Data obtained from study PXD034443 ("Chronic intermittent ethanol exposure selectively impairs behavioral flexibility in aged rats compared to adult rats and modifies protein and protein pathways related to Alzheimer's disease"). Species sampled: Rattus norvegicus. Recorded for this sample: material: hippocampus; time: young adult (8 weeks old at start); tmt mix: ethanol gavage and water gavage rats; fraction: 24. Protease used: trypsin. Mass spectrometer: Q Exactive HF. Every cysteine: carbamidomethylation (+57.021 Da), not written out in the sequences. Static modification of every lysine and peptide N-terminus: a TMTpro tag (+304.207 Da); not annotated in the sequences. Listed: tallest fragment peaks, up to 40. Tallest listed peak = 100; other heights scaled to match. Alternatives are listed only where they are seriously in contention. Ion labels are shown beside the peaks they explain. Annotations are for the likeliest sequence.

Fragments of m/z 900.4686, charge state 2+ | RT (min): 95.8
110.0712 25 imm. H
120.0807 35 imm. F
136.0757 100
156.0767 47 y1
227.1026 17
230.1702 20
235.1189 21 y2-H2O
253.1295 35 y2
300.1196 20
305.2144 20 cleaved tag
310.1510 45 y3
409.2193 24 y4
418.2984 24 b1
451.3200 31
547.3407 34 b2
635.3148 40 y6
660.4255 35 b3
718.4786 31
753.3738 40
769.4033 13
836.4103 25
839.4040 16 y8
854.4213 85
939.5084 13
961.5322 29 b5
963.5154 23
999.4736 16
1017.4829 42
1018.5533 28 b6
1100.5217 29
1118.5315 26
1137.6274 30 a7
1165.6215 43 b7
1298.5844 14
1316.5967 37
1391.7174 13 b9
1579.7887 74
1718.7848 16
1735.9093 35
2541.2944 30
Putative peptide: LEIWDGFPEVGPH
ID confidence: 99%
Alternative assignments: -
Modifications: only the fixed ones
Chemical formula: C79[13C]7H123N17[15N]2O23
Bond coverage: 10 of 12
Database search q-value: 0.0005
Taxon: Rattus norvegicus